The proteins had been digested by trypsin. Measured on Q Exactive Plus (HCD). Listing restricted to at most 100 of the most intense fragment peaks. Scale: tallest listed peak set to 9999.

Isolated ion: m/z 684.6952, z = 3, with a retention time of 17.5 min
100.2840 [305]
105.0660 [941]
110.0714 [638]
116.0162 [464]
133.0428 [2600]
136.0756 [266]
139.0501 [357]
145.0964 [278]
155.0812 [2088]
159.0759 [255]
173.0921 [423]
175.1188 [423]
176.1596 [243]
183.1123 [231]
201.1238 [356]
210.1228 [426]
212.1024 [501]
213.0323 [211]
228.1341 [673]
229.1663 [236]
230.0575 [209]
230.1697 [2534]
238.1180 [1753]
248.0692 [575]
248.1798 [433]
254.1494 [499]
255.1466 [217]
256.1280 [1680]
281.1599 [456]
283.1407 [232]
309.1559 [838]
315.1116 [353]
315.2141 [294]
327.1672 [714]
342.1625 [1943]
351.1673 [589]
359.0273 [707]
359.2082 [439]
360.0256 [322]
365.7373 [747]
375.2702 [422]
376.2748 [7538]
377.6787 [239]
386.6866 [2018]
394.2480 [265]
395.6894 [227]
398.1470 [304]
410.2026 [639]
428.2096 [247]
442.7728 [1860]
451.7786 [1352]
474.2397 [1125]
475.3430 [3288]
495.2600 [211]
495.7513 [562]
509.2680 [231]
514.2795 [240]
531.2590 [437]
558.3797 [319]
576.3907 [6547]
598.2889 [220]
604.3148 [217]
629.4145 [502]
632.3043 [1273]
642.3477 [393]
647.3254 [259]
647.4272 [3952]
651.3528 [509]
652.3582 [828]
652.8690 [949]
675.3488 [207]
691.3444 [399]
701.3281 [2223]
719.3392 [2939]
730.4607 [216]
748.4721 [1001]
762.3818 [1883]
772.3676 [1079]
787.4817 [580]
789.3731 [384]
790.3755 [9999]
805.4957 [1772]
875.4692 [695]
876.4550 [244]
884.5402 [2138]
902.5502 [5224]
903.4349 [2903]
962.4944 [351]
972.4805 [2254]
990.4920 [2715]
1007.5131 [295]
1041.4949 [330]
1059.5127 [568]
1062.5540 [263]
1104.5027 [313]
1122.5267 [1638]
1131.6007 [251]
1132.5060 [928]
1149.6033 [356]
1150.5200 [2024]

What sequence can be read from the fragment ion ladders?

The 3+ precursor at m/z 684.6952 corresponds to a neutral mass of 2051.064 Da.

y series, C-terminal residue first, counted from water plus a proton (19.018):
y1 376.2748: +357.2570 = K(+229.16)
y2 475.3430: +99.0682 = V
y3 576.3907: +101.0477 = T
y4 647.4272: +71.0365 = A
y5 748.4721: +101.0449 = T
y6 805.4957: +57.0236 = G
y7 902.5502: +97.0545 = P
y9 1149.6033: +247.0531 = a mass that would fit C(+57.02) + S
From the final y ion to the full peptide (MH+): 902.47 = a gap of unknown composition

b ions in order from the N-terminus, measured from a proton (1.007):
b1 359.2082: +358.2009 = E with the terminal +229.16
b2 474.2397: +115.0315 = a gap consistent with D
b3 531.2590: +57.0193 = G
b4 632.3043: +101.0453 = T
b5 719.3392: +87.0349 = S
b6 790.3755: +71.0363 = A
b8 990.4920: +200.1165 = a mass that would fit L/I + S, or T + V
b9 1150.5200: +160.0280 = C(+57.02)

Joining the ladders at b 790.3755 and y 1149.6033: 113.10 = L/I
Joining the ladders at b 990.4920 and y 1149.6033: 87.02 = S

Partial sequence: [TMT6plex]-E[115.0315 Da]GTSALSC[Carbamidomethyl]PGTATVK[TMT6plex]. I and L are not distinguished.

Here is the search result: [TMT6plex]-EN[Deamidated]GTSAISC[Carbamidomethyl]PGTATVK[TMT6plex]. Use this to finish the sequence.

Gap 115.0315 -> N[Deamidated] (115.027)
Whole peptide: calculated 2051.061 Da, measured 2051.064.

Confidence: 0.99
Explained peaks:
376.2748 y1
475.3430 y2
576.3907 y3
647.4272 y4
748.4721 y5
805.4957 y6
902.5502 y7
451.7786 y7++
1149.6033 y9
359.2082 b1
474.2397 b2
531.2590 b3
632.3043 b4
719.3392 b5
790.3755 b6
990.4920 b8
1150.5200 b9
558.3797 y3-H2O
629.4145 y4-H2O
315.2141 y4-H2O++
730.4607 y5-H2O
365.7373 y5-H2O++
787.4817 y6-H2O
394.2480 y6-H2O++
884.5402 y7-H2O
442.7728 y7-H2O++
1131.6007 y9-H2O
701.3281 b5-H2O
772.3676 b6-H2O
972.4805 b8-H2O
1132.5060 b9-H2O
604.3148 a4
691.3444 a5
762.3818 a6
962.4944 a8
1122.5267 a9
145.0964 internal TA-CO
155.0812 internal PG
159.0759 internal GT
173.0921 internal TA
183.1123 internal IS-H2O
201.1238 internal IS
230.0575 internal SC[Carbamidomethyl]-H2O
238.1180 internal PGT-H2O
248.0692 internal SC[Carbamidomethyl]
256.1280 internal PGT
315.1116 internal C[Carbamidomethyl]PG
327.1672 internal PGTA
428.2096 internal PGTAT
133.0428 immonium C(cam)
230.1697 cleaved tag